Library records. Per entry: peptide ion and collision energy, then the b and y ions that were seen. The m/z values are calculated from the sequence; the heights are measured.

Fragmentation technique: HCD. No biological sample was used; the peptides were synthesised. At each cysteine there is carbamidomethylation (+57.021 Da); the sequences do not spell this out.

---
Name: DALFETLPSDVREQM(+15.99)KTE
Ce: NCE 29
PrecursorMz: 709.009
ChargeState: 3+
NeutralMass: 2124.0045
mz_values: [148.060, 187.071, 300.155, 377.203, 447.224, 518.758, 576.266, 619.788, 668.314, 677.314, 724.856, 775.380, 790.398, 839.901, 913.435, 969.977, 1036.509, 1335.621]
intensity_values: [12, 32, 42, 5, 7, 5, 4, 2, 100, 3, 22, 34, 3, 47, 37, 4, 5, 16]
annotation: ["y1", "b2", "b3", "y3", "b4", "y8++", "b5", "y10++", "y11++", "b6", "y12++", "y13++", "b7", "y14++", "y15++", "y16++", "y8", "y11"]

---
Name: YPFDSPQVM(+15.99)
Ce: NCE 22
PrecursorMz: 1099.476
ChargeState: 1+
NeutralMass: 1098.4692
mz_values: [265.122, 490.233, 523.219, 577.265, 610.251, 692.292, 707.304, 835.362, 839.360, 934.430, 936.413]
intensity_values: [4, 100, 4, 23, 15, 6, 2, 21, 6, 77, 9]
annotation: ["y2", "y4", "b4", "y5", "b5", "y6", "b6", "b7", "y7", "b8", "y8"]

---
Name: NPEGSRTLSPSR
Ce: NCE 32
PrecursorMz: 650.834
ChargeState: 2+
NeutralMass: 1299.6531
mz_values: [175.119, 212.103, 341.146, 359.204, 446.236, 480.765, 545.286, 559.320, 593.812, 641.300, 660.367, 742.348, 855.432, 942.464, 1126.549]
intensity_values: [42, 13, 12, 23, 19, 100, 15, 9, 23, 10, 24, 2, 12, 20, 24]
annotation: ["y1", "b2", "b3", "y3", "y4", "y9++", "y10++", "y5", "y11++", "b6", "y6", "b7", "b8", "b9", "b11"]